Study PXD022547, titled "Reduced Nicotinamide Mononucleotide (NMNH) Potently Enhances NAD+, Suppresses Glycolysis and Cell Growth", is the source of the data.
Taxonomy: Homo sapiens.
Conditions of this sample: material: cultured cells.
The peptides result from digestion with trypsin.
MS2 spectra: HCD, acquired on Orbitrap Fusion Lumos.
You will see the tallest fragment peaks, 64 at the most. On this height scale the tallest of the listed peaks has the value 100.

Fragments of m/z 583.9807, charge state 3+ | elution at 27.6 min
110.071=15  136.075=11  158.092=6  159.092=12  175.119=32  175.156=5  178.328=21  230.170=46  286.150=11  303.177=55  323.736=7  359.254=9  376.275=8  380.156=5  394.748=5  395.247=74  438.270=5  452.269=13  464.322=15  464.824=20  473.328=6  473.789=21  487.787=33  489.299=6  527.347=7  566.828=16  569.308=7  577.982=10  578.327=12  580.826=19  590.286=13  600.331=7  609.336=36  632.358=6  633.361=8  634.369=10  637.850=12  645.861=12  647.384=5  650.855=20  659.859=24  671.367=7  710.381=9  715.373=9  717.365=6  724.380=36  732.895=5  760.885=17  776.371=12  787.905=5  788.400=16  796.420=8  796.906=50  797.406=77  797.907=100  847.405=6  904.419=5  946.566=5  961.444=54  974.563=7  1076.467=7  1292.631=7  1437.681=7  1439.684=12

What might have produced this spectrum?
{"[TMT6plex]-SK[TMT6plex]DGGAWGTEQR": 0.99}

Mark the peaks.
158.092	y1-NH3
159.092	imm(W)
175.119	y1
230.170	intact tag
286.150	y2-NH3
303.177	y2
395.247	b3^2
452.269	b5^2
487.787	b6^2
577.982	parent-H2O^3
580.826	b7^2
590.286	y5
600.331	b8-H2O^2
609.336	b8^2
650.855	b9-H2O^2
659.859	b9^2
715.373	b10-H2O^2
717.365	y11^2
724.380	b10^2
776.371	y6
788.400	b11^2
847.405	y7
904.419	y8
946.566	a6
961.444	y9
974.563	b6
1076.467	y10

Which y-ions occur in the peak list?
y1, y2, y5, y6, y7, y8, y9, y10 and y11.

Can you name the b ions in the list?
b3, b5, b6, b7, b8, b9, b10 and b11.